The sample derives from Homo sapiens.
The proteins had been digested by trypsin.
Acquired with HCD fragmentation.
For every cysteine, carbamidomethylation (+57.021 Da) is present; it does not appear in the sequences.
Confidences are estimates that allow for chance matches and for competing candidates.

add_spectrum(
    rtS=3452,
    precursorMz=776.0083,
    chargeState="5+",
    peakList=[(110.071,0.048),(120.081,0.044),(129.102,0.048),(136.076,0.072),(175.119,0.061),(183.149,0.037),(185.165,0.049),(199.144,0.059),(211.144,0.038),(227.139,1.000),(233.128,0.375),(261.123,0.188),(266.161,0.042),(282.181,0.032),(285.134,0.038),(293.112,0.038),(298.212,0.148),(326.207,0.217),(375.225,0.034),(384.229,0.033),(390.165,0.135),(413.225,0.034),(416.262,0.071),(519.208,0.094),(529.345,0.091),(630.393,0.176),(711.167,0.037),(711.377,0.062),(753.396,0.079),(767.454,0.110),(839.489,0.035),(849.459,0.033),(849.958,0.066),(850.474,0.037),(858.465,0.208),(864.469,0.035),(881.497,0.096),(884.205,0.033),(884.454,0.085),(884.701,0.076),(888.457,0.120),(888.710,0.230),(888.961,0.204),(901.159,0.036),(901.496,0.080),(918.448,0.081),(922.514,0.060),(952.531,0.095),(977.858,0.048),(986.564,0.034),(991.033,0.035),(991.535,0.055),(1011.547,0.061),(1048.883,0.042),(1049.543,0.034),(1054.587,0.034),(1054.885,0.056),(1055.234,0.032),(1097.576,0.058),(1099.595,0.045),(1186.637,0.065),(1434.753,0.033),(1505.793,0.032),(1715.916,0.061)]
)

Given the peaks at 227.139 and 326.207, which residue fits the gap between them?
The gap equals 99.068 and corresponds to valine (V), which has a residue mass of 99.068.

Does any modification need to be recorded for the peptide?
Yes. What should be reported: acetylation on the N-terminus.

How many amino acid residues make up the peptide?
It contains 33 residues.

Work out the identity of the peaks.
- 110.071: imm. H
- 120.081: imm. F
- 136.076: imm. Y
- 175.119: y1
- 183.149: internal PL-CO
- 199.144: a2
- 211.144: internal PL
- 227.139: b2
- 233.128: internal PY-CO
- 261.123: internal PY
- 266.161: internal HK
- 282.181: internal PLA
- 285.134: internal FH
- 293.112: internal YE
- 298.212: a3
- 326.207: b3
- 375.225: y6-H2O++
- 384.229: y6++
- 390.165: internal PYE
- 416.262: y3
- 519.208: internal PYEE
- 529.345: y4
- 630.393: y5
- 753.396: y13++
- 767.454: y6
- 849.459: y15-H2O++
- 849.958: y15-NH3++
- 858.465: y15++
- 864.469: y7-NH3
- 881.497: y7
- 901.159: y23+++
- 901.496: y23+++ 13C
- 922.514: y16++
- 952.531: y8
- 977.858: y25+++
- 991.033: y17++
- 991.535: y17++ 13C
- 1011.547: y26+++
- 1097.576: y28+++
- 1099.595: y9
- 1186.637: y10
- 1434.753: y12
- 1505.793: y13
- 1715.916: y15

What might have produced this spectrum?
[Acetyl]-ALVPYEETTEFGLQKFHKPLATFSFANHTIQIR
Conf.: very high

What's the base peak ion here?
The m/z 227.139 peak is b2, meaning the first 2 residues (AL), charge 1+.

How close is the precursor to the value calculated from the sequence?
Since the calculated m/z is 776.0082, the error works out to +0.1 ppm.

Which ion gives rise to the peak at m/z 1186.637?
m/z 1186.637 is identified as y10, representing the last 10 residues (SFANHTIQIR), charge 1+.

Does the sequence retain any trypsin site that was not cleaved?
The enzyme failed to cut after K15, giving a count of 1.